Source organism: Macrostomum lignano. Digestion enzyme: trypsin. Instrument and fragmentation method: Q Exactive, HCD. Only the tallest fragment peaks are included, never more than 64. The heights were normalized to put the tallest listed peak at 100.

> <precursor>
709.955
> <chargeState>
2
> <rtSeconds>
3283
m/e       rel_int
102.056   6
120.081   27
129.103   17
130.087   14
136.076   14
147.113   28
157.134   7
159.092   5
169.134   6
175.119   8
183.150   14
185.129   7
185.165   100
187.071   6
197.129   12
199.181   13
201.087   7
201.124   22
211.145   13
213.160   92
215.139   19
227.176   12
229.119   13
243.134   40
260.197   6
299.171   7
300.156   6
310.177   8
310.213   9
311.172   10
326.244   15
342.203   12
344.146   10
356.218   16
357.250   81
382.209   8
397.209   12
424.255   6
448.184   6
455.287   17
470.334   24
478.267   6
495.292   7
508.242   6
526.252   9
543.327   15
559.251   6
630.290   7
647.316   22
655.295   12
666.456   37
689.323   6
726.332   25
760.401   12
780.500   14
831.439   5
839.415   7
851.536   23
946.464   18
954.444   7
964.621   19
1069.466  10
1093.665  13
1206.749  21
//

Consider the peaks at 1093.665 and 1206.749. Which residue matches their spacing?
Here the gap is 113.084, a match for leucine or isoleucine (L/I) with its residue mass of 113.084.

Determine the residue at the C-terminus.
Lysine [K].

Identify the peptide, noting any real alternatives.
IVLELANPVLPIK [0.99]

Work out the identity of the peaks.
102.056 Imm-E
129.103 y1-H2O+
130.087 y1-NH3+
147.113 y1+
157.134 int. LA-CO
169.134 int. PV-CO
183.150 int. LP-CO
185.129 int. LA
185.165 a2+
197.129 int. PV
211.145 int. LP
213.160 b2+
215.139 int. LE-CO
243.134 int. LE
260.197 y2+
299.171 int. LAN
310.213 int. PVL
311.172 int. NPV
326.244 b3+
342.203 int. VLE
356.218 int. LEL
357.250 y3+
382.209 int. ANPV
424.255 int. NPVL
455.287 b4+
470.334 y4+
666.456 y6+
780.500 y7+
851.536 y8+
964.621 y9+
1093.665 y10+
1206.749 y11+

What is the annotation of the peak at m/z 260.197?
The peak at m/z 260.197 belongs to y2+, i.e. the last 2 residues (IK), charge 1+.

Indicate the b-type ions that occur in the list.
b2, b3 and b4.

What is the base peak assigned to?
The annotation at m/z 185.165 is a2+, which stands for the first 2 residues (IV), charge 1+, minus CO.